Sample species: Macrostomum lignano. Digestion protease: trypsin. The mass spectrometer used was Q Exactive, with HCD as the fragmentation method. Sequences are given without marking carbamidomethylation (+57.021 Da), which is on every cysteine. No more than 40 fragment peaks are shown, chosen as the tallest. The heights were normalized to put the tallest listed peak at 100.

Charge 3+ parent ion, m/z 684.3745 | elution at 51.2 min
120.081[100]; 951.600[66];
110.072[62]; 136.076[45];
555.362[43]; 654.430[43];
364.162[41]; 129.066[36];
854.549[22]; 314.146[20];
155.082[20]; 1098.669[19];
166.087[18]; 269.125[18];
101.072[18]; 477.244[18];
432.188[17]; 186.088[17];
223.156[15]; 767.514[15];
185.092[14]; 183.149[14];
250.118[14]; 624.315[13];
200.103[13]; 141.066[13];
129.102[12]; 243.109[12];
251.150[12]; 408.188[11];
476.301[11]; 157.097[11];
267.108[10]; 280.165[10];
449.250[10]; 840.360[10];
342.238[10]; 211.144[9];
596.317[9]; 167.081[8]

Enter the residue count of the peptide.
Length: 19 residues.

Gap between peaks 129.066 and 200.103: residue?
Difference 71.037, in line with alanine (A) (residue mass 71.037).

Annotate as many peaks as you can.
[(342.238, "y3 +PIL"), (555.362, "y5 +GR"), (654.430, "y6 +V"), (767.514, "y7 +L"), (854.549, "y8 +S"), (951.600, "y9 +P"), (476.301, "y9^2"), (1098.669, "y10 +F"), (129.066, "b2 +AG"), (200.103, "b3 +A"), (314.146, "b4 +N"), (840.360, "b8"), (101.072, "a2"), (129.102, "VG-CO internal"), (157.097, "VG internal"), (167.081, "PS-H2O internal"), (183.149, "PI-CO internal"), (185.092, "PS internal"), (186.088, "AN internal"), (211.144, "PI internal"), (223.156, "HI-CO internal"), (243.109, "GAN internal"), (251.150, "HI internal"), (267.108, "EH internal"), (364.162, "PEH internal"), (477.244, "PEHI internal"), (624.315, "PEHIF internal"), (110.072, "H immonium"), (120.081, "F immonium"), (136.076, "Y immonium")]

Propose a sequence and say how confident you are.
AGANYPEHIFPSLVGRPIL - 0.99

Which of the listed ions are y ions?
y3, y5, y6, y7, y8, y9 and y10.